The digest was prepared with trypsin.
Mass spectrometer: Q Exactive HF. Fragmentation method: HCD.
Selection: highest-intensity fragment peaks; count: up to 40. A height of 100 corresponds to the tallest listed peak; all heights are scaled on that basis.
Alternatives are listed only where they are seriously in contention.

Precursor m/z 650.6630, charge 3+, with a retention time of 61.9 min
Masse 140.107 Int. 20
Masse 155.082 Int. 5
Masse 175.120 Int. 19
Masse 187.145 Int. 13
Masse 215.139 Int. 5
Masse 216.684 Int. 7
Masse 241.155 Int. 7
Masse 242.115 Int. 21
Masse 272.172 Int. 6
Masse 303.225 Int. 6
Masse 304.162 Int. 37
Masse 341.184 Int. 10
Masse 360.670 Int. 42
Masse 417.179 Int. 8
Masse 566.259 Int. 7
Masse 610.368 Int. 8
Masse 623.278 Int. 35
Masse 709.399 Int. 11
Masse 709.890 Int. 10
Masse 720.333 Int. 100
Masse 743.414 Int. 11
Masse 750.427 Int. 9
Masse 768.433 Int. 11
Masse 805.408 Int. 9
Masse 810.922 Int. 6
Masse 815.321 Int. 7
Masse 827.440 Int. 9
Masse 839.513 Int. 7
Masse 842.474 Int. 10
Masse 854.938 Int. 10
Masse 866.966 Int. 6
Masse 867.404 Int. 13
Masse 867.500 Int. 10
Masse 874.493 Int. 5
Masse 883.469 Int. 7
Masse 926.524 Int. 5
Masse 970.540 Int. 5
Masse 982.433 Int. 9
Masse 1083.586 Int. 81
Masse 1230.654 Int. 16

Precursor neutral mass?
1948.967 Da. Working: subtract the proton mass 1.00728 from the m/z, then multiply by 3.

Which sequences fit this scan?
#1 (ac)-AQVLRGTVTDFPGFDER (firm)

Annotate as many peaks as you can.
720.333 y6+, 1083.586 b10+, 360.670 y6++, 304.162 y2+, 623.278 y5+, 242.115 b2+, 175.120 y1+, 1230.654 b11+, 867.404 y7+, 768.433 b7+, 867.500 b8+, 341.184 b3+, 854.938 y15++, 982.433 y8+, 805.408 y14++, 750.427 b7-H2O+, 610.368 b5+, 417.179 internal DFPG, 566.259 y4+, 839.513 a8+, 155.082 internal PG

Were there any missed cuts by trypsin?
Uncut after R5; total 1.